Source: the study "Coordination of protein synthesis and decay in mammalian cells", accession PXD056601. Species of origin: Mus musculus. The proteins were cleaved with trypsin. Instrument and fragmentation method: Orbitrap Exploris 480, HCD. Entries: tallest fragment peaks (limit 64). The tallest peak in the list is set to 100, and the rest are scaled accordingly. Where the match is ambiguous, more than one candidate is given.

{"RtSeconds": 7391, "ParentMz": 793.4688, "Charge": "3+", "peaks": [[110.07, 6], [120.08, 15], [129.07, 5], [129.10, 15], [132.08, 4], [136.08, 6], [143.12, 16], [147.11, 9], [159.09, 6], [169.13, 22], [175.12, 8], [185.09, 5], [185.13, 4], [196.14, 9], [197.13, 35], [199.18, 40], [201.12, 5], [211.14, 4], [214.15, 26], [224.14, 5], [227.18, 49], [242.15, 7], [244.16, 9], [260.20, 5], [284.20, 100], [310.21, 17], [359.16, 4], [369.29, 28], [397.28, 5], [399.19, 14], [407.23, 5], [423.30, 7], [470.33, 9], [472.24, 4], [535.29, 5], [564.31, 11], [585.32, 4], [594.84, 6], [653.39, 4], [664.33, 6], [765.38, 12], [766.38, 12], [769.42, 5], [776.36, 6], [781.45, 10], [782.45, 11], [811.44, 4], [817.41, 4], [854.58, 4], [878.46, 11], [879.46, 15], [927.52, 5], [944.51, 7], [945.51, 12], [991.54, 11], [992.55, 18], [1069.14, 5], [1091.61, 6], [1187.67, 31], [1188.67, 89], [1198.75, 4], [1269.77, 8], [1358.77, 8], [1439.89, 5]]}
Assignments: 214.15 a2+, 992.55 b10-H2O+, 129.10 y1-H2O+, 147.11 y1+, 470.33 y4+, 1269.77 y12+, 242.15 b2+, 1091.61 b11-H2O+, 1069.14 y21++, 1439.89 y14+, 224.14 b2-H2O+, 260.20 y2+, 854.58 y8+, 1198.75 y11+
Rank 1: QLPSVDISVAVATDKGLITPIIK (prob. 0.90)
Modifications: none
Formula: C108H188N26O33
Calculated mass: 2377.3832 Da
Precursor mass error: +0.6 ppm
Protein match: Pyruvate dehydrogenase protein X component, mitochondrial (Pdhx, Q8BKZ9)
Organism: Mus musculus
Measured neutral mass: 2377.385 Da
Residues the ladder does not order: Q1-L2, P3-V9, A10-V11, T13-K15, G16-T19, P20-I21
Another precursor seems to contribute: ILGIPVIITEQYPK/2 at m/z 792.47, with 227.18 b2+, 244.16 y2+, 284.20 b3+, 397.28 b4+, 407.23 y3+, 535.29 y4+, 664.33 y5+, 765.38 y6+, 878.46 y7+, 991.54 y8+, 1187.67 y10+